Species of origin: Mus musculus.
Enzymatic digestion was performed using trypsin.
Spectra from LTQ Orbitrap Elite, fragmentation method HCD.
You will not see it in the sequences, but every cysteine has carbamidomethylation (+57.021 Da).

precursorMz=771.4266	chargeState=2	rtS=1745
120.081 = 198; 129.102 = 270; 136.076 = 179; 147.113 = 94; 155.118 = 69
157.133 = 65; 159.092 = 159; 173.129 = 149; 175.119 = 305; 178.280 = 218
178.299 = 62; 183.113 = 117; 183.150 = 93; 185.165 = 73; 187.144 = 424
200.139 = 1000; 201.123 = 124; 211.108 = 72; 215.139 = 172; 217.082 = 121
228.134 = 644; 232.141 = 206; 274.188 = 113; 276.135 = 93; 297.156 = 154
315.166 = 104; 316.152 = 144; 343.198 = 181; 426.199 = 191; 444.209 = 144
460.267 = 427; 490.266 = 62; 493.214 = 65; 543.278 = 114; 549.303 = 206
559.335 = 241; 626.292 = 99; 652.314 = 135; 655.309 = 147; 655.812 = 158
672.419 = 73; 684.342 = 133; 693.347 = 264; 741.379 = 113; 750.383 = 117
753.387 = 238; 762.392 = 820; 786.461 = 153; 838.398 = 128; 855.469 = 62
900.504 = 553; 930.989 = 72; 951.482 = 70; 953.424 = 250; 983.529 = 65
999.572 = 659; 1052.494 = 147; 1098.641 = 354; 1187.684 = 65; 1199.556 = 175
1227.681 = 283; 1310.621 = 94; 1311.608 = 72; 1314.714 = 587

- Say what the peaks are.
  - 175.12: y1
- 274.19: y2
- 460.27: y3
- 559.34: y4
- 672.42: y5
- 786.46: y6
- 900.50: y7
- 999.57: y8
- 1098.64: y9
- 1227.68: y10
- 1314.71: y11
- 228.13: b2
- 315.17: b3
- 444.21: b4
- 543.28: b5
- 211.11: b2-NH3
- 297.16: b3-H2O
- 426.20: b4-H2O
- 200.14: a2
- 173.13: internal LS-CO
- 183.11: internal LS-H2O
- 201.12: internal LS
- 217.08: internal SE
- 316.15: internal SEV
- 159.09: Imm-W

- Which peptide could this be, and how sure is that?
  NLSEVVNNIVWVR
Match probability: 99%

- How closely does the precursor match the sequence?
  Computed m/z 771.4254, giving +1.6 ppm error.